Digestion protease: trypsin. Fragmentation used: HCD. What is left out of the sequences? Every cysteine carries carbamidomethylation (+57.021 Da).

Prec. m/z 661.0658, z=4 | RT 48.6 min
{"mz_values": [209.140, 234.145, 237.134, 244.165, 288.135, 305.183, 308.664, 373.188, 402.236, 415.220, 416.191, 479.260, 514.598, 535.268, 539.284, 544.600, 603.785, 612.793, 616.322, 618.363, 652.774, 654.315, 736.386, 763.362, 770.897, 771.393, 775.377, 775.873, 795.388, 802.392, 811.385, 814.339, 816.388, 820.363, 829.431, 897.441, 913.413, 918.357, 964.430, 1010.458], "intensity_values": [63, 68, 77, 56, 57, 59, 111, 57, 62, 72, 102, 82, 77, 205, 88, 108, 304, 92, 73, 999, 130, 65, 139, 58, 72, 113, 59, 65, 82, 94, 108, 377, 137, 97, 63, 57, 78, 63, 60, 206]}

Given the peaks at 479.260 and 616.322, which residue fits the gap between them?
Difference 137.062, in line with histidine (H) (residue mass 137.059).

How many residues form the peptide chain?
22 residues in total.

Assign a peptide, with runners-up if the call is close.
1) HVELHVNPRQFNCPVCDYAASK (prob. 99%)

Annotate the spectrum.
a2: 209.140
y2: 234.145
b2: 237.134
y3: 305.183
b5^2: 308.664
b7^2: 415.220
b4: 479.260
y5: 539.284
b13^3: 544.600
b5: 616.322
y6: 654.315
b12^2: 736.386
y7: 814.339
b13^2: 816.388
b7: 829.431
y8: 913.413
y9: 1010.458